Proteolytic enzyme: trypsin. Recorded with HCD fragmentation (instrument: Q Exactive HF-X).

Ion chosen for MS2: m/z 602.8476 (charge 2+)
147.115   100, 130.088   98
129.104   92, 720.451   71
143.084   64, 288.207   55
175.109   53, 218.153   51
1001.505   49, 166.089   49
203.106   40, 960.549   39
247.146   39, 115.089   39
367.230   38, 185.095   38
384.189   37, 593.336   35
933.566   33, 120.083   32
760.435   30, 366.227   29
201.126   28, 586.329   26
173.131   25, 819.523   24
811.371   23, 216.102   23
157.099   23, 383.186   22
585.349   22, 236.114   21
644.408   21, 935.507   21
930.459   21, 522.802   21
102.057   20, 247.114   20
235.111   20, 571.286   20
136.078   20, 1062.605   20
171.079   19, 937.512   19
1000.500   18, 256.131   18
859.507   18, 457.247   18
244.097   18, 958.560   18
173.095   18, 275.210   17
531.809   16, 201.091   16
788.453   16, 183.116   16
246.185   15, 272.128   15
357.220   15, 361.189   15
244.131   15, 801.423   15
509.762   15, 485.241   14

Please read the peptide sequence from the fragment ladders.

From precursor m/z 602.8476 and charge 2+, the neutral mass comes to 1203.681 Da.

y ladder, read from the C-terminal end, beginning with water plus a proton (19.018):
y1 147.115: +128.097 = K
y2 275.210: +128.095 = K
y 720.451: +445.241 = an unresolved gap
y 819.523: +99.072 = V
y 933.566: +114.043 = N
y 1062.605: +129.039 = E
MH+ exceeds the last y ion by 142.08, corresponding to a gap consistent with A + A

b series (read from the N-terminus; start 1.007, a proton):
b2 143.084: +142.077 = a gap consistent with A + A
b3 272.128: +129.044 = E
b5 485.241: +213.113 = a gap (could be G + R, or N + V, in either order)

The steps fix {142.077}ENV{445.241}KK, where a mass stands for residues that they leave open.

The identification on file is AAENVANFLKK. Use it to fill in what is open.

142.077 Da is AA, whose residues add up to 142.074.
445.241 Da is ANFL, whose residues add up to 445.233.
Total: 1203.661 Da calculated, 1203.681 Da from the precursor.

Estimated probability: 99%
Annotated peaks:
147.115  y1
275.210  y2
720.451  y6
819.523  y7
933.566  y8
1062.605  y9
531.809  y9++
143.084  b2
272.128  b3
485.241  b5
129.104  y1-H2O
130.088  y1-NH3
522.802  y9-H2O++
115.089  a2
244.131  a3
457.247  a5
102.057  immonium E
120.083  immonium F